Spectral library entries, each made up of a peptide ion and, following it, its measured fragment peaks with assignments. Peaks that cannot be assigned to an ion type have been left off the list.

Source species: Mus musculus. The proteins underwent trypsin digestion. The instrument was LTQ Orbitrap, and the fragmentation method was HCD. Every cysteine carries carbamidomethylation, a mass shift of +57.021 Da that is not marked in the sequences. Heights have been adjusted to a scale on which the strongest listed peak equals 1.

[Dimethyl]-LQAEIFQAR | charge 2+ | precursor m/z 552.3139
114.13 <1.000> a(1) / 120.08 <0.020> F immonium / 158.09 <0.032> y(1)-17 / 175.12 <0.160> y(1) / 200.10 <0.031> internal QA /
246.15 <0.016> y(2) / 276.13 <0.018> internal FQ / 329.14 <0.048> internal QAE / 357.19 <0.017> y(3)-17 / 374.22 <0.014> y(3) /
442.23 <0.013> internal QAEI / 504.25 <0.018> y(4)-17 / 521.29 <0.015> y(4) / 634.37 <0.064> y(5) / 763.42 <0.020> y(6) /
816.45 <0.018> y(7)-18 / 834.45 <0.131> y(7) / 944.49 <0.181> y(8)-18 / 945.48 <0.164> y(8)-17 / 962.51 <0.931> y(8)
Assignment confidence: 90%

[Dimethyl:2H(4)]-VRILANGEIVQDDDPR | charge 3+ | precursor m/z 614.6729
158.09 <0.013> y(1)-17 / 175.12 <0.110> y(1) / 228.13 <0.020> internal VQ / 254.16 <0.019> y(2)-18 / 255.14 <0.048> y(2)-17 /
272.17 <1.000> y(2) / 350.24 <0.032> b(6)^2+ / 378.76 <0.045> b(7)^2+ / 434.76 <0.020> b(8)-17^2+ / 443.28 <0.077> b(8)^2+ /
474.15 <0.013> internal QDDD / 497.37 <0.011> b(4)-17 / 502.22 <0.018> y(4) / 514.40 <0.019> b(4) / 585.44 <0.030> b(5) /
617.25 <0.051> y(5) / 699.48 <0.037> b(6) / 727.30 <0.017> y(6)-18 / 728.29 <0.026> y(6)-17 / 728.51 <0.022> a(7) /
745.31 <0.107> y(6) / 756.51 <0.099> b(7) / 844.38 <0.100> y(7) / 857.55 <0.147> a(8) / 868.52 <0.041> b(8)-17 /
885.55 <0.530> b(8) / 957.46 <0.023> y(8) / 970.64 <0.079> a(9) / 981.60 <0.010> b(9)-17 / 998.63 <0.120> b(9) /
1069.71 <0.048> a(10) / 1097.70 <0.032> b(10)
Assignment confidence: 90%